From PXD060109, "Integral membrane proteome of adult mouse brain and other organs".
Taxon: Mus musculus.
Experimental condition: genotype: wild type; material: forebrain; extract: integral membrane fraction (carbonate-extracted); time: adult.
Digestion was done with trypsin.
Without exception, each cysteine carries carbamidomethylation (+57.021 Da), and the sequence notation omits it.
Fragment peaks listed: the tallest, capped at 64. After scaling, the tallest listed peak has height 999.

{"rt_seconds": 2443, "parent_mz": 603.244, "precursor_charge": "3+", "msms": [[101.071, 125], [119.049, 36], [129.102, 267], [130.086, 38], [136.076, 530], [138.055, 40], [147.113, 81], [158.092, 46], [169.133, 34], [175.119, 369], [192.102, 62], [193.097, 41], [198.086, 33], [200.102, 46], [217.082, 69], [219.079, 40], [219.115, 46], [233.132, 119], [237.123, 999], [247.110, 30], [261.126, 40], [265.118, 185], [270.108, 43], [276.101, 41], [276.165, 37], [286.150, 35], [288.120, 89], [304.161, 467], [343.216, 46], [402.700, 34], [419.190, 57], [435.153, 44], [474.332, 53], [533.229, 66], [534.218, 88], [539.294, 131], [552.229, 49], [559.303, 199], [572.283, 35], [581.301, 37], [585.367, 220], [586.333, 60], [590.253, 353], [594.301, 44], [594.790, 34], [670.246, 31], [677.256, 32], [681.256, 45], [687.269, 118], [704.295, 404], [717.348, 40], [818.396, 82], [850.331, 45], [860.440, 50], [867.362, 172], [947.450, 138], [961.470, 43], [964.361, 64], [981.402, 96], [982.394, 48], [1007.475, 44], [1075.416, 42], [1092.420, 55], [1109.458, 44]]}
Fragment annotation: 101.07 immonium Q, 136.08 immonium Y, 158.09 y1-NH3, 175.12 y1, 217.08 internal TD, 219.08 internal AM[Oxidation], 237.12 a2, 247.11 b2-H2O, 265.12 b2, 270.11 internal TDA-H2O, 276.10 internal M[Oxidation]Q, 286.15 y2-H2O, 288.12 internal TDA, 304.16 y2, 419.19 y3, 435.15 internal TDAM[Oxidation], 533.23 y4, 534.22 b5-H2O, 552.23 b5, 590.25 y5, 681.26 b6-H2O, 687.27 y6-NH3, 704.30 y6, 850.33 y7-NH3, 867.36 y7, 981.40 y8, 1109.46 y9
Proposed peptides:
1. TYTDAM[Oxidation]QNYNGNDER: 0.99
Modifications: oxidation on M6
Calculated mass: 1806.7115 Da
Intensity explained: 65%
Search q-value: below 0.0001
Protein match: Tetraspanin-7 (Tspan7, Q62283)
Residues: 123-137